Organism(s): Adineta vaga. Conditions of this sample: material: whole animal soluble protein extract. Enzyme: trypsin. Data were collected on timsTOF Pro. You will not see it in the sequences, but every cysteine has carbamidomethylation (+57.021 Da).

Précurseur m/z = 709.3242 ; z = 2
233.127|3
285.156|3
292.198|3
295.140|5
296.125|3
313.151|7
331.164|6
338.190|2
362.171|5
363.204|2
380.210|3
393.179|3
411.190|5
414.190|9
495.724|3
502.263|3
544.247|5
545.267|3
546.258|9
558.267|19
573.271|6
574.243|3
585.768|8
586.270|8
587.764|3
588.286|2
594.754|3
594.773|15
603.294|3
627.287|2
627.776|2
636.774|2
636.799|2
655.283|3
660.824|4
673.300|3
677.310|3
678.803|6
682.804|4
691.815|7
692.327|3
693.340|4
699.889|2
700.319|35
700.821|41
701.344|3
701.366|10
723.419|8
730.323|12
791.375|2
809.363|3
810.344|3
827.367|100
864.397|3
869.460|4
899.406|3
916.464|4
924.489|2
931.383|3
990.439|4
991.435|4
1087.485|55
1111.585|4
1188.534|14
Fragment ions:
y2 +YR	338.19
y4 +GY	558.27
y5 +D	673.30
y6 +G	730.32
y7 +P	827.37
y7(2+)	414.19
y8 +Y	990.44
y8(2+)	495.72
y9 +P	1087.49
y9(2+)	544.25
y10 +T	1188.53
y10(2+)	594.77
b3 +QTT	331.16
y5-H2O	655.28
y7-H2O	809.36
y7-NH3	810.34
y10-H2O(2+)	585.77
y10-NH3(2+)	586.27
y11-NH3(2+)	636.77
b3-H2O	313.15
b4-NH3	411.19
b5-H2O	573.27
b5-NH3	574.24
b9-H2O	899.41
p-H2O(2+)	700.32
p-NH3(2+)	700.82
int(TPY)	362.17
y8 isotope	991.44
Proposed peptides:
- QTTPYPGDGYYR (very strong)
Modified residues: none
Calculated mass: 1416.6310 Da
Error: +2.0 ppm
Cleavages seen: 8 of 11
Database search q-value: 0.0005
Order taken from the database: Q1-T2, G9-Y10, Y11-R12